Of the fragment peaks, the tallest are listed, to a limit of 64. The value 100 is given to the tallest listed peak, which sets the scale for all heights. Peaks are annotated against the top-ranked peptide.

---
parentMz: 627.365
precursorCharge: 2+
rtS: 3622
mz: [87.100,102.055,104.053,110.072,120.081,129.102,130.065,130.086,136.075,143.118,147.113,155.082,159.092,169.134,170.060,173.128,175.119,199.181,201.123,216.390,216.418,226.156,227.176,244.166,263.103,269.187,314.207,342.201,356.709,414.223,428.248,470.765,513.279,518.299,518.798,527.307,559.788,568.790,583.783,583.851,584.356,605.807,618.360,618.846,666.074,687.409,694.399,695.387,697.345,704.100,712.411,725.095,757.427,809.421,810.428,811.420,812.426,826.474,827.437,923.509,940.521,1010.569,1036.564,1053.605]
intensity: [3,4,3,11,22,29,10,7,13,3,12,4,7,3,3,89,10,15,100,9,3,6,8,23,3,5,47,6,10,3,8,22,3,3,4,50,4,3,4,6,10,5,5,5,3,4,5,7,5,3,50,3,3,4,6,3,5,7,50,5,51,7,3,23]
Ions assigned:
147.113 → y1
244.166 → y2
428.248 → y4
584.356 → y5
712.411 → y6
356.709 → y6^2+
827.437 → y7
414.223 → y7^2+
940.521 → y8
470.765 → y8^2+
1053.605 → y9
527.307 → y9^2+
583.851 → y10^2+
201.123 → b2
314.207 → b3
826.474 → b7
1010.569 → b9
129.102 → y1-H2O
130.086 → y1-NH3
226.156 → y2-H2O
694.399 → y6-H2O
695.387 → y6-NH3
809.421 → y7-H2O
518.299 → y9-H2O^2+
518.798 → y9-NH3^2+
173.128 → a2
618.360 → prec-H2O^2+
618.846 → prec-NH3^2+
199.181 → int LL-CO
227.176 → int LL
342.201 → int LLD
513.279 → int LDQR
Leading candidate: SLLLDQRPSPK
Conf.: confident, 99%
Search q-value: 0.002 | Source protein: HECT domain E3 ubiquitin protein ligase 4 (Hectd4, E9Q2E4) | Taxon: Mus musculus | Precursor neutral mass: 1252.715 Da | Cleavage: one end was not made by the enzyme

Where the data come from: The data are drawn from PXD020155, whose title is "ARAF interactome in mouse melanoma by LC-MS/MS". Organism(s): Mus musculus. Conditions of this sample: strain: NRAS-mutated mouse melanoma cells; material: cultured melanoma cells; medium: HAM F-12 with 10% fetal bovine serum; extract: anti-ARAF immunoprecipitation, on-bead tryptic digest. Proteolytic enzyme: trypsin. Fragmentation by HCD; spectra measured on Q Exactive HF-X.